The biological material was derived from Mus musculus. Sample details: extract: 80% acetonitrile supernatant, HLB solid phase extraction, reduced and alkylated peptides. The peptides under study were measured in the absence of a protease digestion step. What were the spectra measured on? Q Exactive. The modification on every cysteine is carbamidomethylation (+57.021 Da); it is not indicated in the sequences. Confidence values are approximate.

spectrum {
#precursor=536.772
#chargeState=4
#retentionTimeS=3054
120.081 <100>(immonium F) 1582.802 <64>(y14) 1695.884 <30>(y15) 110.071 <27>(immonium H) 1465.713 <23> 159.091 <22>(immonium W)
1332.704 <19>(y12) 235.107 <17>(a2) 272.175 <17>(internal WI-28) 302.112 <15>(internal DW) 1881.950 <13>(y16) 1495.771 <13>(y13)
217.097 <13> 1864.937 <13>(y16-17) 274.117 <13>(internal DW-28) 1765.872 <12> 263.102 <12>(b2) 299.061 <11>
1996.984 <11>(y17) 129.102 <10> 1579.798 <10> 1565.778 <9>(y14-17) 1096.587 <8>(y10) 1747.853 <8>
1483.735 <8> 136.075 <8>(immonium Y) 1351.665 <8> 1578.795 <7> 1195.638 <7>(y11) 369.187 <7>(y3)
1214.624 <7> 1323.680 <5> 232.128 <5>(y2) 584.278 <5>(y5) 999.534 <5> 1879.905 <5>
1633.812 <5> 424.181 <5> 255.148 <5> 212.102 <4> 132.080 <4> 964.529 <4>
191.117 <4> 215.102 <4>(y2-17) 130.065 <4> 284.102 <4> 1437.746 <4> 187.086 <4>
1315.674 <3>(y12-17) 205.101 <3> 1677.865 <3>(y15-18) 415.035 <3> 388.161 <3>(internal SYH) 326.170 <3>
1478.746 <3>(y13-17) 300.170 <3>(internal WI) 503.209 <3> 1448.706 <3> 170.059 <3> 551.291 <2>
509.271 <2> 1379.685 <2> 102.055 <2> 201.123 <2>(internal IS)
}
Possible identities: {"FDWISYHVGRSLVSQHNV": 0.99}
PTMs: none | Chemical formula: C98H142N28O27 | Monoisotopic mass: 2143.0599 Da | Share of listed intensity explained: 69% | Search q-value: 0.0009 | Source protein: Complement factor I (Cfi, Q61129) | Location: 586-603 | Species: Mus musculus | Measured neutral mass: 2143.059 Da | Order not shown by the fragments: G9-V13, S14-Q15, N17-V18